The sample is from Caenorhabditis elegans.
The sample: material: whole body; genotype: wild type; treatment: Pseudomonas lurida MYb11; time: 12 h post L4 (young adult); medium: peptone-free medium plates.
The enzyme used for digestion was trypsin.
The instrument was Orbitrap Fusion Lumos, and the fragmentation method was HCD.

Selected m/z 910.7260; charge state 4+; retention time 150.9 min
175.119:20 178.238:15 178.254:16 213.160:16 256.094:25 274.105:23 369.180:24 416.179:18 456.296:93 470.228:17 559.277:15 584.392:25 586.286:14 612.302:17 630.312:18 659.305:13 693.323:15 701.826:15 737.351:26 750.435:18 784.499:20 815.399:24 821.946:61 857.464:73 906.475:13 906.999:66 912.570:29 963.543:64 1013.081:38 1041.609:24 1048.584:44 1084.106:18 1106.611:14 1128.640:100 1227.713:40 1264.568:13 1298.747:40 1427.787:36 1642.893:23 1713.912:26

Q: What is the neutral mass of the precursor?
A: Evaluating 4 × (m/z − 1.00728) gives 3638.875 Da.

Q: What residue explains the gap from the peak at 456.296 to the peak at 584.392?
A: A residue mass of 128.095, that of lysine (K), matches the observed gap of 128.096.

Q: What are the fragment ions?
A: 175.119: y1 +R, 456.296: y4 +PLA, 584.392: y5 +K, 784.499: y7 +SL, 912.570: y8 +Q, 1041.609: y9 +E, 1128.640: y10 +S, 1227.713: y11 +V, 1298.747: y12 +A, 1427.787: y13 +E, 1642.893: y15 +SQ, 821.946: y15++, 1713.912: y16 +A, 857.464: y16++, 906.999: y17++ +V, 963.543: y18++ +I, 1013.081: y19++ +V, 1048.584: y20++ +A, 1084.106: y21++ +A, 274.105: b3 +DGT, 559.277: b6 +ITA, 630.312: b7 +A, 815.399: b9 +NA, 256.094: b3-H2O, 369.180: b4-H2O, 470.228: b5-H2O, 612.302: b7-H2O, 906.475: prec-NH3++++, 213.160: int(VI), 416.179: int(ASQE)

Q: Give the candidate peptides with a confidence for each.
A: DGTITAANASTLNDGAAAVIVASQEAVSEQSLKPLAR
Probability: 0.99

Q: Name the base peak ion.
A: For m/z 1128.640, the assignment is y10: the last 10 residues (SEQSLKPLAR), charge 1+.